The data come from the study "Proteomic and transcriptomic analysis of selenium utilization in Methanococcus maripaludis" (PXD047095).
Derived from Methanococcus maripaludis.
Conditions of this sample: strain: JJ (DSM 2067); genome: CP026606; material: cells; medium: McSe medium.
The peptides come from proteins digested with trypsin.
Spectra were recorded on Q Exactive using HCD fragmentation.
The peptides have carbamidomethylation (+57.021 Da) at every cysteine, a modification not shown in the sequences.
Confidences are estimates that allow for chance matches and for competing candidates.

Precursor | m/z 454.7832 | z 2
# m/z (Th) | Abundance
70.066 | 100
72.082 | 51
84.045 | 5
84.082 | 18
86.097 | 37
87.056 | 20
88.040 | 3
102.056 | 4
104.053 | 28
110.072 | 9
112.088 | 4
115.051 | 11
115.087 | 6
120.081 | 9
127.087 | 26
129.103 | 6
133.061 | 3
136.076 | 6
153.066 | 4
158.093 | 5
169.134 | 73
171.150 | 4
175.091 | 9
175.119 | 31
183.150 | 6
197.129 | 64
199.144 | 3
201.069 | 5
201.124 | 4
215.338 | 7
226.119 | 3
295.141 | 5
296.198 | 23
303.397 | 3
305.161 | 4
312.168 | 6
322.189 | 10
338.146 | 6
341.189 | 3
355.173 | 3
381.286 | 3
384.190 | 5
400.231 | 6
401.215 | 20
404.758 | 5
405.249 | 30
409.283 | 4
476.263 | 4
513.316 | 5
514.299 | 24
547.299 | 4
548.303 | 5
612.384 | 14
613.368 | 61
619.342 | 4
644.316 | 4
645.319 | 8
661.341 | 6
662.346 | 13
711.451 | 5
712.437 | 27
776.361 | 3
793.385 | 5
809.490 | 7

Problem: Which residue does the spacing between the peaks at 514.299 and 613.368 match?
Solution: The gap is 99.069, which matches valine (V), residue mass 99.068.

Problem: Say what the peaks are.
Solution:
m/z 175.119: y1 +R
m/z 401.215: y3 +PQ[Deamidated]
m/z 514.299: y4 +L
m/z 613.368: y5 +V
m/z 712.437: y6 +V
m/z 809.490: y7 +P
m/z 405.249: y7++
m/z 197.129: b2 +VP
m/z 296.198: b3 +V
m/z 158.093: y1-NH3
m/z 384.190: y3-NH3
m/z 169.134: a2
m/z 171.150: int(VV-CO)
m/z 199.144: int(VV)
m/z 409.283: int(PVVL)
m/z 70.066: immonium P
m/z 72.082: immonium V
m/z 86.097: immonium L/I
m/z 112.088: immonium R-NH3

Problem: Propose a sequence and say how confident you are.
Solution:
  VPVVLPQ[Deamidated]R (0.98)

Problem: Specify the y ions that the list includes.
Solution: y1, y3, y4, y5, y6 and y7.